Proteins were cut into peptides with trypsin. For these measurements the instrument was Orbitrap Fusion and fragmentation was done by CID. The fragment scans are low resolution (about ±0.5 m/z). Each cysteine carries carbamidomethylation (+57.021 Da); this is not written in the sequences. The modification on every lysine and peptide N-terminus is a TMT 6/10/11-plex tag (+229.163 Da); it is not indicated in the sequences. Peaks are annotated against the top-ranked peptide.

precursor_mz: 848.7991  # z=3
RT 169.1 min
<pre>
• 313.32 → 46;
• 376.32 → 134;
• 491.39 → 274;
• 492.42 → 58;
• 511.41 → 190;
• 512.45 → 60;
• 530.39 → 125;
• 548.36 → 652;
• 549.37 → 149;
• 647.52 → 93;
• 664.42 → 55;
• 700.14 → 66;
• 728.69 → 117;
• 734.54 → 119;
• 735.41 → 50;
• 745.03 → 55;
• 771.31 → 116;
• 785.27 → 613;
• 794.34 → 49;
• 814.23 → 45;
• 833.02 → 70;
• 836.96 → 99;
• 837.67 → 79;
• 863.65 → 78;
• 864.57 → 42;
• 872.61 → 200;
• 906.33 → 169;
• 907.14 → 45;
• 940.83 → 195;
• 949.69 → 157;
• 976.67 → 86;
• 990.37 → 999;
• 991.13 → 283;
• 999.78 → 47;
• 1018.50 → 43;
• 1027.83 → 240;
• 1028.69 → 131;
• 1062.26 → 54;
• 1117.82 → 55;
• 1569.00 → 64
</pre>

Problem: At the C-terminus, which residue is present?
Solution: K = lysine.

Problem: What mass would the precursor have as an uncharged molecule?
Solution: The neutral mass is 2543.375 Da, from (m/z − 1.00728) × 3.

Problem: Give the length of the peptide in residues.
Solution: A total of 21 residues.

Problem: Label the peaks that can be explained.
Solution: {"376.32": "y1 +K", "491.39": "y2 +D", "548.36": "y3 +G", "647.52": "y4 +V", "734.54": "y5 +S", "863.65": "y6 +E", "976.67": "y7 +I", "836.96": "y15(2+)", "511.41": "b3 +PAL", "872.61": "b6 +PYT", "664.42": "b11(2+)", "700.14": "b12(2+) +A", "728.69": "b13(2+) +G", "1569.00": "b14 +I", "785.27": "b14(2+)", "906.33": "b16(2+) +IE", "949.69": "b17(2+) +S", "1027.83": "b19(2+) +VG", "530.39": "y3-H2O", "940.83": "b17-H2O(2+)", "990.37": "b18-H2O(2+)", "492.42": "y2 iso1", "512.45": "b3 iso1", "549.37": "y3 iso1", "735.41": "y5 iso1", "864.57": "y6 iso1"}

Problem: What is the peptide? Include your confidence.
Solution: PALPYTPGSDVAGIIESVGDK, 0.99

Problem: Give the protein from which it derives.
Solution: Quinone oxidoreductase (Cryz, P47199), residues 63 to 83.

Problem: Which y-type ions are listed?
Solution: y1, y2, y3, y4, y5, y6, y7 and y15.

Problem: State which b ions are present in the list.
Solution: b3, b6, b11, b12, b13, b14, b16, b17 and b19.

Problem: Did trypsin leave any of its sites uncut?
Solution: Missed sites: 0.